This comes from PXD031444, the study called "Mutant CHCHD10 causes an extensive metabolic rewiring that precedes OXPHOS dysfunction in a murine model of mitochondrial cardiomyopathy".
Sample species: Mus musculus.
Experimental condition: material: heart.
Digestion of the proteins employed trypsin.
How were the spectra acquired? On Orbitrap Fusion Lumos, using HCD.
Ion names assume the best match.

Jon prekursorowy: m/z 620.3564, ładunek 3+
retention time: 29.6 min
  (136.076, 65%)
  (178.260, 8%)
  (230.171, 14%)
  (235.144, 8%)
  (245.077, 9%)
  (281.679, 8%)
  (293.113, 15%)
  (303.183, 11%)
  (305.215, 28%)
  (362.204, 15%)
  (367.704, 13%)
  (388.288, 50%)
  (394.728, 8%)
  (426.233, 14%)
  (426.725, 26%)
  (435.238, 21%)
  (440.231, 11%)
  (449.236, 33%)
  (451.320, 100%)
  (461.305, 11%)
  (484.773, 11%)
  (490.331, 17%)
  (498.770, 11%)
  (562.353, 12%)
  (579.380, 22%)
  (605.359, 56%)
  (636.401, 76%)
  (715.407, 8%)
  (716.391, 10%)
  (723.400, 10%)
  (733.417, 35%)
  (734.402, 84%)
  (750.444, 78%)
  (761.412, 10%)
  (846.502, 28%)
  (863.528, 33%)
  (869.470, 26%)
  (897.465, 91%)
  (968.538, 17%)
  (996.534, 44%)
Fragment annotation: 451.320 = y(1) +K(tmtpro), 579.380 = y(2) +Q, 636.401 = y(3) +G, 750.444 = y(4) +N, 863.528 = y(5) +I, 490.331 = b(2) +(tmtpro)-KG, 605.359 = b(3) +D, 303.183 = b(3)++, 734.402 = b(4) +E, 367.704 = b(4)++, 897.465 = b(5) +Y, 449.236 = b(5)++, 996.534 = b(6) +V, 498.770 = b(6)++, 562.353 = y(2)-NH3, 281.679 = y(2)-NH3++, 733.417 = y(4)-NH3, 846.502 = y(5)-NH3, 716.391 = b(4)-H2O, 440.231 = b(5)-H2O++, 869.470 = a(5), 968.538 = a(6), 245.077 = internal DE, 293.113 = internal EY, 136.076 = imm(Y), 305.215 = cleaved tag
First choice: (tmtpro)-KGDEYVINGQK(tmtpro)
Assignment confidence: uncertain
Also possible: K(tmtpro)GDEYVINGQK(tmtpro) (uncertain)
Protein match: Medium-chain specific acyl-CoA dehydrogenase, mitochondrial (Acadm, P45952) | Location: 179-189 | Observed mass: 1858.047 Da